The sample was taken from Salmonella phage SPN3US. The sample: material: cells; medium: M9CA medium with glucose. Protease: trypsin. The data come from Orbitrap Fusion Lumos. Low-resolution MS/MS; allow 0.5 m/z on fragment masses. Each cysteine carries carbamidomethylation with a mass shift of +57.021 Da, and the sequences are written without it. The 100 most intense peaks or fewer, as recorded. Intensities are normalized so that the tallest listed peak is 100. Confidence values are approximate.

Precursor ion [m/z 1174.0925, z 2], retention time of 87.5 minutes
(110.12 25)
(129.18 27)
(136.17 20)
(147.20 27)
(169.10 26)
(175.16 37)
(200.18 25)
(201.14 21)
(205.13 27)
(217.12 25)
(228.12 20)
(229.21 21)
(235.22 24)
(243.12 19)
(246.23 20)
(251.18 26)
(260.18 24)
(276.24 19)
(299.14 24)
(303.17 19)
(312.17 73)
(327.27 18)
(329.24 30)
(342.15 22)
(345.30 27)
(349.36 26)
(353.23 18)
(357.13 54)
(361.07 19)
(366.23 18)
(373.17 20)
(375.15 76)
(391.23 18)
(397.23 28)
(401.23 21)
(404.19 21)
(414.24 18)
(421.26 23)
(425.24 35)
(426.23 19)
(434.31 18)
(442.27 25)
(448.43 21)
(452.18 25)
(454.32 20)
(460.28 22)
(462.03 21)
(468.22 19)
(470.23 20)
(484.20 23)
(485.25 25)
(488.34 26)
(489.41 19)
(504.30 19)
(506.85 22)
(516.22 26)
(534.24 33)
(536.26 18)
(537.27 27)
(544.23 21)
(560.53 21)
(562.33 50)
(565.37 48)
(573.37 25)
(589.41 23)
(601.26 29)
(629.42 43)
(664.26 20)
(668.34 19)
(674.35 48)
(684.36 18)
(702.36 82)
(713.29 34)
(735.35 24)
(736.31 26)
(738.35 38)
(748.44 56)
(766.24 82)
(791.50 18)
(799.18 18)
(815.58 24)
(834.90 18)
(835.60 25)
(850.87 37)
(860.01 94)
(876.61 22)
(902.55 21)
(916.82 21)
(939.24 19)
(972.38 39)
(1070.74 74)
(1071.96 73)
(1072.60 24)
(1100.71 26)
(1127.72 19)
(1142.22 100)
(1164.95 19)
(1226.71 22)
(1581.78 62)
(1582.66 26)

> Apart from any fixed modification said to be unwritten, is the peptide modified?
Yes, list oxidation on M2.

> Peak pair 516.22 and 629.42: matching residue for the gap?
The gap amounts to 113.20; the matching residue is leucine or isoleucine (L/I) at residue mass 113.08.

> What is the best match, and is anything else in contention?
GM[Oxidation]PVDIHPEEGVPAVELILCR [0.99]

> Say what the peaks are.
{"110.12": "imm(H)", "175.16": "y1", "205.13": "b2", "373.17": "a4", "401.23": "b4", "448.43": "y3", "516.22": "b5", "544.23": "y4-NH3", "601.26": "a6", "629.42": "b6", "674.35": "y5", "738.35": "a7", "748.44": "b7-H2O", "766.24": "b7", "791.50": "y14²⁺", "860.01": "y15²⁺", "902.55": "y7", "1070.74": "y9", "1164.95": "p-H2O²⁺", "1226.71": "y11", "1581.78": "y14", "1582.66": "y14+i"}

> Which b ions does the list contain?
b2, b4, b5, b6 and b7.

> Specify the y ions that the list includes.
y1, y3, y5, y7, y9, y11, y14 and y15.

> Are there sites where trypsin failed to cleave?
Missed cleavages: none.

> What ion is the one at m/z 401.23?
You are looking at b4 at m/z 401.23, which corresponds to the first 4 residues (GMPV), charge 1+.